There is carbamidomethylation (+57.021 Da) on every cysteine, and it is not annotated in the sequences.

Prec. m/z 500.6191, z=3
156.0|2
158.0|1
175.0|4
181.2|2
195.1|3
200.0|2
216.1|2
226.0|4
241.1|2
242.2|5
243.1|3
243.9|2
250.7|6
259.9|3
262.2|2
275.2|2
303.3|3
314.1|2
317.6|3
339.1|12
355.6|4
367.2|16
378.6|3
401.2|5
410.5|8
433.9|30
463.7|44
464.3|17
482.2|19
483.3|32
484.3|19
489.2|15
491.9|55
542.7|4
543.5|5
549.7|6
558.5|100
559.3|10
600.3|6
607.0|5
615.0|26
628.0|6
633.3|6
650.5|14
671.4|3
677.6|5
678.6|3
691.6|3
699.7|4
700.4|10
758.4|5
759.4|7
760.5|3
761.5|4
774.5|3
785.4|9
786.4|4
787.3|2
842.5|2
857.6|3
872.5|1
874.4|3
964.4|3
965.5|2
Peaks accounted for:
m/z 275.2: y2
m/z 367.2: b4-H2O
m/z 433.9: y11³⁺ or b8²⁺
m/z 483.3: b9-H2O²⁺ or b9-NH3²⁺
m/z 491.9: b9²⁺
m/z 558.5: y9²⁺
m/z 615.0: y10²⁺
m/z 633.3: y5
m/z 650.5: y11²⁺
m/z 761.5: y6
m/z 874.4: y7
Shortlist: {"EAALIKLQDENKK": "very strong, 99%"}
PTMs: none
Chemical formula: C65H114N18O22
Mass error: -0.0 ppm
Backbone bonds with an ion: 8 of 12
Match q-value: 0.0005
Protein: Thyroid receptor-interacting protein 11 (TRIP11, Q15643)
Position in protein: 1130-1142

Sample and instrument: The sample was taken from Homo sapiens. The study asks how the paralogous pseudokinases NRBP1 and NRBP2 regulate LINE1 retrotransposition. Endogenous NRBP1/2 was immunoprecipitated from MCF-7 cells with an antibody recognising both proteins and compared with a normal rabbit IgG control, in three replicates, to define the interactome. Conditions of this sample: strain: MCF-7; material: cells; extract: immunoprecipitate, in-gel trypsin digest. Protease used: trypsin. Fragment masses are of low resolution, good to about 0.5 m/z.